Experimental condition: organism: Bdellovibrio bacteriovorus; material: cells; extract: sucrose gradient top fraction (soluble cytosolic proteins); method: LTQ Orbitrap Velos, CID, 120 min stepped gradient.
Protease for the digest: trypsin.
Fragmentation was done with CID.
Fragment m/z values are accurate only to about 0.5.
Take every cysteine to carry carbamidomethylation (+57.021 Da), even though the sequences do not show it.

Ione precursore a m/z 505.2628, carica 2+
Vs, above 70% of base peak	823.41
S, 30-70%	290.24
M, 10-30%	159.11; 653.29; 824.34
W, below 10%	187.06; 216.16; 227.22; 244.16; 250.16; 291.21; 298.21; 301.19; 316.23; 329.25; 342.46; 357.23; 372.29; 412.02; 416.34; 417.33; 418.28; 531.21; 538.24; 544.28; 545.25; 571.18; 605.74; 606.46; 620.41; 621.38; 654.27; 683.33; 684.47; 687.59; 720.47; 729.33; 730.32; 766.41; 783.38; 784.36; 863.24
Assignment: SVGLDVYEK [99%]
Formula: C45H72N10O16
Calculated mass: 1008.5128 Da
Share of listed intensity explained: 65%
Cleavages seen: 4 of 8
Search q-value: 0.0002
Source protein: Phosphoglycerate dehydrogenase (B9G79_11500, A0A1Z3N9J9)
Position in protein: 252-260
Neutral mass: 1008.511 Da
Assignments: 159.11 [a2], 187.06 [b2], 244.16 [b3], 329.25 [a4], 357.23 [b4], 538.24 [y4], 653.29 [y5], 654.27 [y5 isotope], 766.41 [y6], 823.41 [y7], 824.34 [y7 isotope]